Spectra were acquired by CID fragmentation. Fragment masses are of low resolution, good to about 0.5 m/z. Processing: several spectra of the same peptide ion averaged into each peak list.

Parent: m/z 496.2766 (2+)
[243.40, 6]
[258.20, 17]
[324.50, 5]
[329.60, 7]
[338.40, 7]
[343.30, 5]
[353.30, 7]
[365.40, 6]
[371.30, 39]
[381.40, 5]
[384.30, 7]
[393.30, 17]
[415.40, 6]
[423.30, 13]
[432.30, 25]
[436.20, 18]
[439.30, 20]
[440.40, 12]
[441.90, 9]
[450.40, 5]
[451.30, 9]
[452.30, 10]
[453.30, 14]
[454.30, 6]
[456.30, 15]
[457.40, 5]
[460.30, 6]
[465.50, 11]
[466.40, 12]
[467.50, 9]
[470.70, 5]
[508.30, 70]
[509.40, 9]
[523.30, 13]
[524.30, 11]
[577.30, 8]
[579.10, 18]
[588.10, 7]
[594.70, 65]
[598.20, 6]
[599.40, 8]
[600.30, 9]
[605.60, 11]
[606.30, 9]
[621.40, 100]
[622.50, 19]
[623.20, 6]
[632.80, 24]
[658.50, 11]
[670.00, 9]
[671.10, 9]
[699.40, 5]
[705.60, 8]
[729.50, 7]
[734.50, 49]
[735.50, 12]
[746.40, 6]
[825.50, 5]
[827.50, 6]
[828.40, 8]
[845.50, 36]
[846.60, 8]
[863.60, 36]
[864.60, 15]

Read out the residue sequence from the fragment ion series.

The neutral mass calculated from the precursor m/z 496.2766 and charge 2+ is 990.539 Da.

y series | from C-terminus | start H2O + H+ (19.018):
y ion 393.30: +374.28 = a gap, not read here
y ion 508.30: +115.00 = D
y ion 621.40: +113.10 = L/I
y ion 734.50: +113.10 = L/I
y ion 863.60: +129.10 = E
Mass difference, last y ion to MH+: 127.95 = a gap, perhaps K/Q, or A + G

b fragments, read from the N-terminus, starting with one proton (1.007):
b ion 258.20: +257.19 = a gap, perhaps A + W, or E + K/Q, or R + T
b ion 371.30: +113.10 = L/I
b ion 599.40: +228.10 = a gap, perhaps D + L/I, or E + V, or M + P, or N + N
b ion 746.40: +147.00 = F
b ion 845.50: +99.10 = V
Mass difference, last b ion to MH+ minus H2O: 128.04 = K/Q

What the steps support is (127.95 Da)ELLDFV(K/Q); they leave the rest open. Mass does not tell L from I, so L stands for either.

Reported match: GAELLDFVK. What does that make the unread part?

127.95: GA, 128.059 by calculation
Total: 990.539 Da calculated, 990.539 Da from the precursor.

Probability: 99%
Peak labels: {"621.40": "y5", "508.30": "y4", "734.50": "y6", "371.30": "b4", "845.50": "b8", "863.60": "y7", "432.30": "y7^2", "622.50": "y5 iso1", "393.30": "y3", "258.20": "b3", "456.30": "a5", "864.60": "y7 iso1", "466.40": "b5-H2O", "735.50": "y6 iso1", "509.40": "y4 iso1", "599.40": "b6", "353.30": "b4-H2O", "746.40": "b7", "827.50": "b8-H2O"}